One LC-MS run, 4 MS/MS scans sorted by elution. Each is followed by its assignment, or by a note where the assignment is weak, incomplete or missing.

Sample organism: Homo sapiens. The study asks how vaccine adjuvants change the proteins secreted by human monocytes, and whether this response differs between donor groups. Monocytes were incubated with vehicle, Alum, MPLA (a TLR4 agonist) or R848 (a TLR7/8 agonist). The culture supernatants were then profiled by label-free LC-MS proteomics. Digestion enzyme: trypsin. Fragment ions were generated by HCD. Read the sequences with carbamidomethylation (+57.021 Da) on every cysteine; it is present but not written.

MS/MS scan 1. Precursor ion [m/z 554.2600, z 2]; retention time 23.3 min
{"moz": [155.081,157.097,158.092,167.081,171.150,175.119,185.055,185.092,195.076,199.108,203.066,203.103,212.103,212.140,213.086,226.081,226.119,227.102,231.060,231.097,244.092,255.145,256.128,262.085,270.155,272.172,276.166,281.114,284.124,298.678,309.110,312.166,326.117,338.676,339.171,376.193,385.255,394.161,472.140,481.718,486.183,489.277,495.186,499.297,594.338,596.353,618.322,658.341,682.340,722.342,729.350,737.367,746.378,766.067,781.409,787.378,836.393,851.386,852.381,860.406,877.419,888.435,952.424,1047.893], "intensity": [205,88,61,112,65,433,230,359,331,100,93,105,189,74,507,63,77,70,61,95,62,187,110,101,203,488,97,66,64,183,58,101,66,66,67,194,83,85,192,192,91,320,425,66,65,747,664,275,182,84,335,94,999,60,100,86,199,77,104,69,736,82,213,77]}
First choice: [Acetyl]-STMQELNSR
Confidence in the match: near certain
Mods: acetylation on the N-terminus; Precursor mass error: +2.5 ppm; Matched intensity: 37%; From protein: Keratin, type I cytoskeletal 9 (KRT9, P35527); Position in protein: 155-163
Annotated peaks:
| m/z | ion |
|---|---|
| 175.119 | y1+ |
| 376.193 | y3+ |
| 489.277 | y4+ |
| 618.322 | y5+ |
| 746.378 | y6+ |
| 877.419 | y7+ |
| 231.097 | b2+ |
| 158.092 | y1-NH3+ |
| 729.350 | y6-NH3+ |
| 213.086 | b2-H2O+ |
| 203.103 | a2+ |

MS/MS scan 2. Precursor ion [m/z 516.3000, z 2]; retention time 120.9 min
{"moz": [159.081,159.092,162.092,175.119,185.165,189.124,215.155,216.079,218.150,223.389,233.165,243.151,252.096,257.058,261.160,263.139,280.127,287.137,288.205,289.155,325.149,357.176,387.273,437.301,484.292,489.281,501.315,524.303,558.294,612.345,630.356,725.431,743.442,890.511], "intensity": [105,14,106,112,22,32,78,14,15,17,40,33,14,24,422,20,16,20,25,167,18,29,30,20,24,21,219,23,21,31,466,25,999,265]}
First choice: [Acetyl]-VFLENVIR
Confidence in the match: near certain
Mods: acetylation on the N-terminus; Precursor mass error: +4.2 ppm; Matched intensity: 81%; From protein: Histone H4 (H4C1, P62805); Position in protein: 61-68
Annotated peaks:
| m/z | ion |
|---|---|
| 175.119 | y1+ |
| 288.205 | y2+ |
| 387.273 | y3+ |
| 501.315 | y4+ |
| 630.356 | y5+ |
| 743.442 | y6+ |
| 890.511 | y7+ |
| 289.155 | b2+ |
| 484.292 | y4-NH3+ |
| 612.345 | y5-H2O+ |
| 725.431 | y6-H2O+ |
| 261.160 | a2+ |
| 357.176 | int(LEN) |

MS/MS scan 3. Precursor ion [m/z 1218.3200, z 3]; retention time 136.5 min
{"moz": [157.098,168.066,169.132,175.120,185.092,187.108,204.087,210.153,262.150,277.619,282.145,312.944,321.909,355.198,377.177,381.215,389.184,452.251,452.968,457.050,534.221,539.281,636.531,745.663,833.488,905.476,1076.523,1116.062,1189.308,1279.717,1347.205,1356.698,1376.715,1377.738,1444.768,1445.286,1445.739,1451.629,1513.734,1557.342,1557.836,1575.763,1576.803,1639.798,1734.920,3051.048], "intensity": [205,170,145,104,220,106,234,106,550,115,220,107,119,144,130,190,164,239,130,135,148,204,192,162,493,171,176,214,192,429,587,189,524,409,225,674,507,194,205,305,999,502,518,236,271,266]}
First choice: SPPVASPGAPVPSLVSFSAGLTQ[Deamidated]KPFPSDGGVVLFNK
Confidence in the match: likely
Other contenders: SPPVASPGAPVPSLVSFSAGLTQKPFPSDGGVVLFNK at M+1 [long shot]
From protein: EMILIN-2 (EMILIN2, Q9BXX0); Position in protein: 892-928
Annotated peaks for the leading candidate:
| m/z | ion |
|---|---|
| 833.488 | y8+ |
| 1376.715 | y13+ |
| 1734.920 | y16+ |
| 1347.205 | y26++ |
| 1445.286 | y28++ |
| 1557.836 | y31++ |
| 1189.308 | y36+++ |
| 185.092 | b2+ |
| 282.145 | b3+ |
| 381.215 | b4+ |
| 452.251 | b5+ |
| 539.281 | b6+ |
| 157.098 | a2+ |
| 355.198 | int(Q[Deamidated]KP) |

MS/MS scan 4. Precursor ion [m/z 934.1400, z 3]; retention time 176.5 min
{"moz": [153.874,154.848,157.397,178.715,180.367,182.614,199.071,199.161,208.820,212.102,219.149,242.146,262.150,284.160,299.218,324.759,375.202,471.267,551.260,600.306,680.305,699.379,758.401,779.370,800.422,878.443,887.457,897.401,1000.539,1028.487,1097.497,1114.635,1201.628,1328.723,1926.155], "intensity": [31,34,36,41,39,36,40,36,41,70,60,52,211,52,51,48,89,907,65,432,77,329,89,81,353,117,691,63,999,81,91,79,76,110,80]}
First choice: VFQSSANYAENFIQSIISTVEPAQR at M+1
Confidence in the match: very likely
Mods: none; Matched intensity: 72%; From protein: Phosphoglucomutase-1 (PGM1, P36871); Position in protein: 28-52
Annotated peaks:
| m/z | ion |
|---|---|
| 471.267 | y4+ |
| 600.306 | y5+ |
| 699.379 | y6+ |
| 800.422 | y7+ |
| 887.457 | y8+ |
| 1000.539 | y9+ |
| 1328.723 | y12+ |
| 375.202 | b3+ |
| 897.401 | b8+ |
| 1097.497 | b10+ |
| 219.149 | a2+ |